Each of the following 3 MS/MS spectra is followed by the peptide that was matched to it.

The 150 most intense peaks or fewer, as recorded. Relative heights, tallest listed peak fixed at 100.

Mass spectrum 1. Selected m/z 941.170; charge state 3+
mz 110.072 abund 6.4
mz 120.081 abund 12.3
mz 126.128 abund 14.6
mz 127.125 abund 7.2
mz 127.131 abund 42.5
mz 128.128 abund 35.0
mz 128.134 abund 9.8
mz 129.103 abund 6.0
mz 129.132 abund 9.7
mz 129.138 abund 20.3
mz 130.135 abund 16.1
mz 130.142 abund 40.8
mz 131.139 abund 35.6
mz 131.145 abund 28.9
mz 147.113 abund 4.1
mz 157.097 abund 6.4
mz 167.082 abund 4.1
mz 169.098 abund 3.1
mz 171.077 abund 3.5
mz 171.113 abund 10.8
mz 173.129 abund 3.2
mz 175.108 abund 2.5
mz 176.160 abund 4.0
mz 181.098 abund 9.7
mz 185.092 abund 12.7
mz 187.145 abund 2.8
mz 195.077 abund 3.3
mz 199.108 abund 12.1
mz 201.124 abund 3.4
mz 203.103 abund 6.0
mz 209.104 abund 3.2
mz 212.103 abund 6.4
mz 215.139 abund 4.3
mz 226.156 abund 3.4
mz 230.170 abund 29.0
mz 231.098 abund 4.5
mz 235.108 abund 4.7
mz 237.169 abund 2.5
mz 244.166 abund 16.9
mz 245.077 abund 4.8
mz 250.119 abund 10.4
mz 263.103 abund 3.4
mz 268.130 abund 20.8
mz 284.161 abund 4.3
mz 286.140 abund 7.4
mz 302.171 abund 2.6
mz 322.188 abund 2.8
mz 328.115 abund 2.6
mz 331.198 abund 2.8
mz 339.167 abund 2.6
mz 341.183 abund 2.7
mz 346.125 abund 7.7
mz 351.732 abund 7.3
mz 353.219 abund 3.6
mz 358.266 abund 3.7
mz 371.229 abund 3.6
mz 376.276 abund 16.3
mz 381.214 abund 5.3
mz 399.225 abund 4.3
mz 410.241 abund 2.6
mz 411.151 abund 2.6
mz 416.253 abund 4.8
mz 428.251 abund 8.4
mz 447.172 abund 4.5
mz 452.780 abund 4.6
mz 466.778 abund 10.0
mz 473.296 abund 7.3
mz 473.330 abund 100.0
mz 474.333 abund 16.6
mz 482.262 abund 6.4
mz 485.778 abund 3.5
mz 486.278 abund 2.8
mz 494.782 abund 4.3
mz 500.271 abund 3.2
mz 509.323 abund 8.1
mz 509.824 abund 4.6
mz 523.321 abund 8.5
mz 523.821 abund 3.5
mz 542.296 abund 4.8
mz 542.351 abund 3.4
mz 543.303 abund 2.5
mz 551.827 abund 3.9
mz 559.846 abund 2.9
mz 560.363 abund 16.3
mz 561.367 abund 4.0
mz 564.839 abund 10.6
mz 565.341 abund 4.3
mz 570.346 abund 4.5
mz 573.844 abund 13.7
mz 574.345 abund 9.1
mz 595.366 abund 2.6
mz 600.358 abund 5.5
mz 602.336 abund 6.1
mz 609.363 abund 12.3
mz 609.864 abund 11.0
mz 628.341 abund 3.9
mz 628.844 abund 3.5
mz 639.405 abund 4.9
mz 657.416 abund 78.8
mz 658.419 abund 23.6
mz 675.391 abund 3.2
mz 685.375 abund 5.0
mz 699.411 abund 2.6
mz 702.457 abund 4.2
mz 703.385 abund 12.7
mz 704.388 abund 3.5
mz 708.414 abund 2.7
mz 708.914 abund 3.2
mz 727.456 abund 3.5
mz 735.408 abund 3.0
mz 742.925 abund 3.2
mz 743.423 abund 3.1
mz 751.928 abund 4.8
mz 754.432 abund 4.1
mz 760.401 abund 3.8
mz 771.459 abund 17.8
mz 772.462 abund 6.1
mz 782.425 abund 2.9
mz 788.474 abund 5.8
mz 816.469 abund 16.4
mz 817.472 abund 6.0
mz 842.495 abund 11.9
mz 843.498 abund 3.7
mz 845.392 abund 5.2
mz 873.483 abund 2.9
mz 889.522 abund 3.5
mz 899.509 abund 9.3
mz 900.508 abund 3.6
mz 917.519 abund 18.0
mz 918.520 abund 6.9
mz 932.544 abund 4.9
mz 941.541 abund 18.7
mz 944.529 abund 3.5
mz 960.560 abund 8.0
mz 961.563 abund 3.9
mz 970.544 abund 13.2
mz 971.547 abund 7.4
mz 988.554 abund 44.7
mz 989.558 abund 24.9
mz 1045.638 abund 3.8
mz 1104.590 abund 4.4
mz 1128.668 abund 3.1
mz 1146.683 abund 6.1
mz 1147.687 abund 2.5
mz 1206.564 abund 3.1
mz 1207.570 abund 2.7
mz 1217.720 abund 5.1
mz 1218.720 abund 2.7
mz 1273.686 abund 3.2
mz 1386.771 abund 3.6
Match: K[+229.1629]DETITAPTSLTTEDFANPSPK[+229.1629]
Confidence in the match: 0.95
Peak identities: imm F at 120.081, reporter ion at 126.128, reporter ion at 127.125, reporter ion at 127.131, reporter ion at 128.128, reporter ion at 128.134, reporter ion at 129.132, reporter ion at 129.138, reporter ion at 130.135, reporter ion at 130.142, reporter ion at 131.139, reporter ion at 131.145, internal PS-CO at 157.097, internal PS-H2O at 167.082, internal AP at 169.098, internal PT-CO at 171.113, internal SL-CO at 173.129, internal TT-CO at 175.108, internal PT-H2O at 181.098, internal PS at 185.092, internal TI-CO at 187.145, internal PT at 199.108, internal SL at 201.124, internal TT at 203.103, internal NP at 212.103, internal TI at 215.139, tag ion at 230.170, internal ET at 231.098, internal DF-CO at 235.108, y2++ at 237.169, internal DE at 245.077, internal DF at 263.103, internal PTS-H2O at 268.130, internal TSL-H2O at 284.161, internal PTS at 286.140, internal TSL at 302.171, internal DET-H2O at 328.115, internal DET at 346.125, y1-H2O at 358.266, y1 at 376.276, internal PTSL at 399.225, internal TTED at 447.172, b2 at 473.296, y2 at 473.330, y2 13C at 474.333, b7-H2O++ at 485.778, b7-H2O++ 13C at 486.278, b7++ at 494.782, internal PTSLT at 500.271, y3-H2O at 542.351, y3 at 560.363, y3 13C at 561.367, b3 at 602.336, b10-H2O++ at 628.341, b10-H2O++ 13C at 628.844, y4-H2O at 639.405, y4 at 657.416, y4 13C at 658.419, a4 at 675.391, b4-H2O at 685.375, b4 at 703.385, b4 13C at 704.388, b12-H2O++ at 735.408, y5-NH3 at 754.432, y5 at 771.459, y5 13C at 772.462, a5 at 788.474, b5 at 816.469, b5 13C at 817.472, y6 at 842.495, y6 13C at 843.498, a6 at 889.522, b6-H2O at 899.509, b6-H2O 13C at 900.508, b6 at 917.519, b6 13C at 918.520, a7 at 960.560, a7 13C at 961.563, b7-H2O at 970.544, b7-H2O 13C at 971.547, b7 at 988.554, b7 13C at 989.558, y8 at 1104.590, b10 at 1273.686, b11 at 1386.771

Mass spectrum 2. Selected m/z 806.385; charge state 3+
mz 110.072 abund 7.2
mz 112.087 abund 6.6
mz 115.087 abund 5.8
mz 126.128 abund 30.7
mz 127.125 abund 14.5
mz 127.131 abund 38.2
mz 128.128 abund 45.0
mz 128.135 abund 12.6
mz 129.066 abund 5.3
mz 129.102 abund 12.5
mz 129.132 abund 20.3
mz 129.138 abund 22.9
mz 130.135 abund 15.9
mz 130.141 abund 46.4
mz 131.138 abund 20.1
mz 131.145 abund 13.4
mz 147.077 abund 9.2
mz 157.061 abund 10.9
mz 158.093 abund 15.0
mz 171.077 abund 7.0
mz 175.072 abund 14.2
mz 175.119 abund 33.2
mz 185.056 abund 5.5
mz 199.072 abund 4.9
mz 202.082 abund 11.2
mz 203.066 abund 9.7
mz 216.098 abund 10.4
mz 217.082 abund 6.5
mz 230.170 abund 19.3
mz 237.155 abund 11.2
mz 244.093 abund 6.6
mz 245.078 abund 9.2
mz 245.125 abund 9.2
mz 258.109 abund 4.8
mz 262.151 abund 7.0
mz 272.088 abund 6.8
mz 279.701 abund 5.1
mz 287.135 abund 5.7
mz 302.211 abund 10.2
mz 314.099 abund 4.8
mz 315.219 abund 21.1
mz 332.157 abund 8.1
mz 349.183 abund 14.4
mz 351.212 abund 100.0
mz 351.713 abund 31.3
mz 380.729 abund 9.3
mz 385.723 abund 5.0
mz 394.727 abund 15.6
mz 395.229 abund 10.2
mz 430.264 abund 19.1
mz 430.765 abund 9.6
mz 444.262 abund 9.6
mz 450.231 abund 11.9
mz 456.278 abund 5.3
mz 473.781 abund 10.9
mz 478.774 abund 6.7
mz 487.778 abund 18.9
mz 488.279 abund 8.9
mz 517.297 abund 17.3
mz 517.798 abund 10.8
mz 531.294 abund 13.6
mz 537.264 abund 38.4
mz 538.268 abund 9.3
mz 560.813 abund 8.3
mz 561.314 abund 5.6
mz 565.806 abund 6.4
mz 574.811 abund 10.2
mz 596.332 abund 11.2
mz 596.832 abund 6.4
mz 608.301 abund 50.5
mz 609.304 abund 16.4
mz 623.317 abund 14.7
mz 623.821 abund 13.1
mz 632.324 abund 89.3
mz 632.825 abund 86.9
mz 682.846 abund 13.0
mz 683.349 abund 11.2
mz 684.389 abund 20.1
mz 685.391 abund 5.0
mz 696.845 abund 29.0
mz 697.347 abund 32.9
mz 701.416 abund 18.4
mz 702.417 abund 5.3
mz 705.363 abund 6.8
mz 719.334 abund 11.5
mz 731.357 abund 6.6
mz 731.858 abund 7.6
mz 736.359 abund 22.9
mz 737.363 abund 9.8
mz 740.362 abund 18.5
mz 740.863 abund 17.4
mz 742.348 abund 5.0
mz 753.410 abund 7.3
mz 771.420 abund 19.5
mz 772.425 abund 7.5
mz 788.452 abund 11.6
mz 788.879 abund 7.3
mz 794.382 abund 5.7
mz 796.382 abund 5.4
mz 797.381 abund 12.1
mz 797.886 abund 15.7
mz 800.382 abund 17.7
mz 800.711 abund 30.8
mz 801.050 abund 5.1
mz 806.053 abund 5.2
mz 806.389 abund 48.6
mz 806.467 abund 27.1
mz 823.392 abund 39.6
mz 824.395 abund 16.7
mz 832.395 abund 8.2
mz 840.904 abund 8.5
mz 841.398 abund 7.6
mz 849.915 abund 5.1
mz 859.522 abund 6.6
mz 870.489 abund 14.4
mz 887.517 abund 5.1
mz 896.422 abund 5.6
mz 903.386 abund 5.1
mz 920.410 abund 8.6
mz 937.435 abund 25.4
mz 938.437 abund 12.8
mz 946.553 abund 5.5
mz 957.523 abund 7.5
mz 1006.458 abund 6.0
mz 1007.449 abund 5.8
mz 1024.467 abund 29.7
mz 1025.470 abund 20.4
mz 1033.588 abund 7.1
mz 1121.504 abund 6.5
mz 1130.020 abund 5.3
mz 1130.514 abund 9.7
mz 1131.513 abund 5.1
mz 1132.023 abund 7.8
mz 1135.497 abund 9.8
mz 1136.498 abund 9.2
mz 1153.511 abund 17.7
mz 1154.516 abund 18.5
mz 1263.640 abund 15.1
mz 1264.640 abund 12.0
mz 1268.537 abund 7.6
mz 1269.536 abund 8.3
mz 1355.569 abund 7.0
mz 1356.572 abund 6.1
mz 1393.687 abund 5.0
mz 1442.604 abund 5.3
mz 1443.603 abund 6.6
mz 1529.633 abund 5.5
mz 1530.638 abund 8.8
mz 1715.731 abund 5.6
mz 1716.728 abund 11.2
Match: [+229.1629]-SRLDSVSSSDESNSQASTSSR with an M+1 precursor
Confidence in the match: 0.99
Peak identities: imm R-NH3 at 112.087, reporter ion at 126.128, reporter ion at 127.125, reporter ion at 127.131, reporter ion at 128.128, reporter ion at 128.135, reporter ion at 129.132, reporter ion at 129.138, reporter ion at 130.135, reporter ion at 130.141, reporter ion at 131.138, reporter ion at 131.145, internal SS-CO at 147.077, internal SS-H2O at 157.061, y1-NH3 at 158.093, internal SS at 175.072, y1 at 175.119, internal DS-H2O at 185.056, internal ES-H2O at 199.072, internal SN at 202.082, internal DS at 203.066, internal SQ at 216.098, internal ES at 217.082, tag ion at 230.170, b2++ at 237.155, internal DE at 245.078, y2-NH3 at 245.125, y2 at 262.151, internal SQA at 287.135, y3-NH3 at 332.157, y3 at 349.183, b4++ at 351.212, b4++ 13C at 351.713, b5-H2O++ at 385.723, b5++ at 394.727, b5++ 13C at 395.229, b6++ at 444.262, y4 at 450.231, b2-NH3 at 456.278, b7-H2O++ at 478.774, b7++ at 487.778, b7++ 13C at 488.279, b8++ at 531.294, y5 at 537.264, y5 13C at 538.268, b9-H2O++ at 565.806, b9++ at 574.811, y6 at 608.301, y6 13C at 609.304, b10-H2O++ at 623.317, b10-H2O++ 13C at 623.821, b10++ at 632.324, b10++ 13C at 632.825, b4-NH3 at 684.389, b4-NH3 13C at 685.391, b11++ at 696.845, b11++ 13C at 697.347, b4 at 701.416, b4 13C at 702.417, y7-NH3 at 719.334, b12-H2O++ at 731.357, b12-H2O++ 13C at 731.858, y7 at 736.359, y7 13C at 737.363, b12++ at 740.362, b12++ 13C at 740.863, b5-NH3 at 771.420, b5-NH3 13C at 772.425, b5 at 788.452, b13++ at 797.381, b13++ 13C at 797.886, prec-NH3+++ at 800.382, prec-NH3+++ 13C at 800.711, prec-NH3+++ 13C2 at 801.050, prec+++ at 806.053, prec+++ 13C at 806.389, y8 at 823.392, y8 13C at 824.395, b14++ at 840.904, b14++ 13C at 841.398, a6 at 859.522, b6-NH3 at 870.489, b6 at 887.517, b15-NH3++ at 896.422, y9-NH3 at 920.410, y9 at 937.435, y9 13C at 938.437, b7-NH3 at 957.523, y10-H2O at 1006.458, y10 at 1024.467, y10 13C at 1025.470, y11-H2O at 1135.497, y11-H2O 13C at 1136.498, y11 at 1153.511, y11 13C at 1154.516, b10 at 1263.640, b10 13C at 1264.640, y12 at 1268.537, y12 13C at 1269.536, y13 at 1355.569, y13 13C at 1356.572, y14 at 1442.604, y14 13C at 1443.603, y15 at 1529.633, y15 13C at 1530.638, y17 at 1715.731, y17 13C at 1716.728

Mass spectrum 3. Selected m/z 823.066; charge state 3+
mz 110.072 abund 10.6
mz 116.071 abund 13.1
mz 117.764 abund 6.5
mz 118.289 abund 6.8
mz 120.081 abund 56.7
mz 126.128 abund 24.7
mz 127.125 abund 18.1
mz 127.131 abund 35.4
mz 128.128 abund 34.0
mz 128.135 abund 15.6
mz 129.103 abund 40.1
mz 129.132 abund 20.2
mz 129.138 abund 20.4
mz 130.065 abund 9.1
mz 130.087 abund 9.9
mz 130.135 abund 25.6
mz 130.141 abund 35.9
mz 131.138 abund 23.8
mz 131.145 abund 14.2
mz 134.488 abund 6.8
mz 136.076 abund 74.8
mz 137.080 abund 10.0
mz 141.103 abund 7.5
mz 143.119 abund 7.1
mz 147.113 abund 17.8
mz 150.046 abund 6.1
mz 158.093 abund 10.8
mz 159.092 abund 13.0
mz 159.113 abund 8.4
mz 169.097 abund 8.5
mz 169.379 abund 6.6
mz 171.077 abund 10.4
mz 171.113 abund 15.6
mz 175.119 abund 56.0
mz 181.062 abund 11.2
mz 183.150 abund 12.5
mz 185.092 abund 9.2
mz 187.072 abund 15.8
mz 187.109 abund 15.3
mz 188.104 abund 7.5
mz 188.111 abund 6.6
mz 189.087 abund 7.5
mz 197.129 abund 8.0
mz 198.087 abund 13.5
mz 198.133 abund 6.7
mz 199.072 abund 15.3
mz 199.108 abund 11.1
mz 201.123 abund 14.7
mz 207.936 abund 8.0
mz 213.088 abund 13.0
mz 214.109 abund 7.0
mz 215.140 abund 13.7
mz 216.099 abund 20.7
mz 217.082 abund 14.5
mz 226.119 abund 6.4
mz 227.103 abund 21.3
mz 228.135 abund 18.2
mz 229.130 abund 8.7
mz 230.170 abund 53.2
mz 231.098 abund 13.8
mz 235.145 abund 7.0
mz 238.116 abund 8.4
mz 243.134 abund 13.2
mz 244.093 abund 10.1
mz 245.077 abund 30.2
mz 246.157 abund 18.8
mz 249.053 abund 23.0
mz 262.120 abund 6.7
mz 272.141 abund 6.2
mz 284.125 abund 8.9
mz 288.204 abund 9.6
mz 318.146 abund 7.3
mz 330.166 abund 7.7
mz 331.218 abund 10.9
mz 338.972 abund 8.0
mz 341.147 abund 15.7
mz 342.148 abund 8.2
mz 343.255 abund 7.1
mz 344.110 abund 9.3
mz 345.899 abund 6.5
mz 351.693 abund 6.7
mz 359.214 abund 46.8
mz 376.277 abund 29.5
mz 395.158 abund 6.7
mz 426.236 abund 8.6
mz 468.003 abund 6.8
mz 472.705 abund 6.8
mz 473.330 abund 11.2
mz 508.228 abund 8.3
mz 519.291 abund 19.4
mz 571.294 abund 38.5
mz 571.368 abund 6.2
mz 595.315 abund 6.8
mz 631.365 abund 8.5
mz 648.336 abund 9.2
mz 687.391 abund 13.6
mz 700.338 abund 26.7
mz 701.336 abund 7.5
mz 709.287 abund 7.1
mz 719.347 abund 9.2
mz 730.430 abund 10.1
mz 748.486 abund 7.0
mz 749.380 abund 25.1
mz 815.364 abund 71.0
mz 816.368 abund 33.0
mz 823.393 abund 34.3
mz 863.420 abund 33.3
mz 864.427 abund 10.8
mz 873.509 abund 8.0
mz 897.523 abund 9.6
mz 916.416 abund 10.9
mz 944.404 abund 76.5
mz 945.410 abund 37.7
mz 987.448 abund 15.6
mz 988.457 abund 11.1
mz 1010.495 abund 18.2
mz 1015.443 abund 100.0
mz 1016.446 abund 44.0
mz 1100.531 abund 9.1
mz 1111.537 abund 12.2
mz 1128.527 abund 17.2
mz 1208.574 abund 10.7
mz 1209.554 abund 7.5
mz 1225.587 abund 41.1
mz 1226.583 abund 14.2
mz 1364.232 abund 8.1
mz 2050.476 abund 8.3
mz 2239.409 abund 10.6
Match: [+229.1629]-EPDEDEALLNTFNTESSVAR with an M+1 precursor
Confidence in the match: 0.99
Peak identities: imm F at 120.081, reporter ion at 126.128, reporter ion at 127.125, reporter ion at 127.131, reporter ion at 128.128, reporter ion at 128.135, reporter ion at 129.132, reporter ion at 129.138, reporter ion at 130.135, reporter ion at 130.141, reporter ion at 131.138, reporter ion at 131.145, internal VA-CO at 143.119, y1-NH3 at 158.093, internal SV-CO at 159.113, internal SV-H2O at 169.097, internal VA at 171.113, y1 at 175.119, internal PD-CO at 185.092, internal SV at 187.109, internal NT-CO at 188.104, internal ES-CO at 189.087, internal NT-H2O at 198.087, internal ES-H2O at 199.072, internal PD at 213.088, internal NT at 216.099, internal ES at 217.082, internal LN at 228.135, y2-NH3 at 229.130, tag ion at 230.170, internal TE at 231.098, internal DE at 245.077, y2 at 246.157, internal FN at 262.120, a1 at 331.218, b1 at 359.214, y5 at 519.291, b3 at 571.294, y6 at 648.336, b4 at 700.338, b4 13C at 701.336, y7 at 749.380, b5 at 815.364, b5 13C at 816.368, y8 at 863.420, y8 13C at 864.427, a6 at 916.416, b6 at 944.404, b6 13C at 945.410, a7 at 987.448, a7 13C at 988.457, y9 at 1010.495, b7 at 1015.443, b7 13C at 1016.446, a8 at 1100.531, y10 at 1111.537, b8 at 1128.527, y11 at 1225.587, y11 13C at 1226.583

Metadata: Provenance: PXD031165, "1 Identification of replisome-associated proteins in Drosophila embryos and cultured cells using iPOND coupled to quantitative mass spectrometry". Source organism: Drosophila melanogaster. Sample details: extract: iPOND streptavidin pull-down of EdU-labelled nascent chromatin; multiplexed conditions: EdU pulse and thymidine chase replicates. Digestion: trypsin. Which fragmentation method? HCD.